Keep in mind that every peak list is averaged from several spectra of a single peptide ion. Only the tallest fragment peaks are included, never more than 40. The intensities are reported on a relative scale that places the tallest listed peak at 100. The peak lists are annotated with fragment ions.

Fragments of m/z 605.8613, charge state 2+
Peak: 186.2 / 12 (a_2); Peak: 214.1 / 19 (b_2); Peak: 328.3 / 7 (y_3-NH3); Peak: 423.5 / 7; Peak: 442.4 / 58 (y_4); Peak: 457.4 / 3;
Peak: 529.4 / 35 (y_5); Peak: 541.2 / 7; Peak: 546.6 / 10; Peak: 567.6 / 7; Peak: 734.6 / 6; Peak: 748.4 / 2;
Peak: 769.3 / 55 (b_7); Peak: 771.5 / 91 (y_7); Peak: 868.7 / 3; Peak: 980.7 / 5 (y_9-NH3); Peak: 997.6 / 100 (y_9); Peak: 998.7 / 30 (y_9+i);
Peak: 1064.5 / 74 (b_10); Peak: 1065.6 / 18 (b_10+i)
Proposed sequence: NVLLQNSPVVK
Posterior probability: 99%
Modifications: none
Elemental formula: C54H95N15O16
Backbone bonds with an ion: 5 of 10
Protein: Aminopeptidase P (APP, A0A144A2H0)
Position in protein: 460-470
Organism: Plasmodium falciparum

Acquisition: Source organism: Plasmodium falciparum. Fragmentation method: CID. Fragment tolerance: 0.5 m/z.